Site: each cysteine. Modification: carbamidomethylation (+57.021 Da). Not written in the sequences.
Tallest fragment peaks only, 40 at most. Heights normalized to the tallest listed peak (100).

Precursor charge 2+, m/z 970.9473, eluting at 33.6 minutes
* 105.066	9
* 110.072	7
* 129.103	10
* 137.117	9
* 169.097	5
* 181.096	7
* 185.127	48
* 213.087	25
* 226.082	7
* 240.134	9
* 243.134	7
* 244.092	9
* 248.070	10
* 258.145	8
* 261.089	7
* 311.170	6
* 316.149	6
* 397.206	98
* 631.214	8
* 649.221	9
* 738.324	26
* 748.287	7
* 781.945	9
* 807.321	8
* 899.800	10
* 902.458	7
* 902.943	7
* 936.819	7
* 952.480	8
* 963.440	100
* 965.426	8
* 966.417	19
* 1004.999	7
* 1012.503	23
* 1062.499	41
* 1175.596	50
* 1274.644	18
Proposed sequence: SCSSSSAVIVPQPEDPDR[+10.0083] (confidence 0.90)
Modified residues: a heavy SILAC label on R18; Molecular formula: C72[13C]6H127N19[15N]4O32S; Theoretical neutral mass: 1939.8821 Da; Precursor mass error: -1.1 ppm; Explained intensity: 68%; Bonds covered: 8 of 17; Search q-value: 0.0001; Protein: E3 ubiquitin-protein ligase TRIP12 (TRIP12, Q14669); Taxon: Homo sapiens; Residues whose order the peaks leave open: S1-C2, S3-A7, P11-Q12, P13-D15, P16-D17
Peaks accounted for: 185.13 (y_1 +R[+10.0083]); 397.21 (y_3 +PD); 738.32 (y_6 +PED); 963.44 (y_8 +PQ); 1062.50 (y_9 +V); 1175.60 (y_10 +I); 1274.64 (y_11 +V); 248.07 (b_2 +SC); 649.22 (b_7-H2O); 748.29 (b_8-H2O); 213.09 (internal DP); 240.13 (internal SAV-H2O); 258.15 (internal SAV)

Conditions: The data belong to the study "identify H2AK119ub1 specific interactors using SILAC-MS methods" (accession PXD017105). Derived from Homo sapiens. Sample details: strain: HEK293T; material: nuclear extract pull-down; extract: mononucleosome pull-down, in-gel digest; bait: H2AK119ub1 mononucleosome and unmodified H2A mononucleosome mixed. Cleavage enzyme: trypsin. Instrument: Q Exactive, HCD.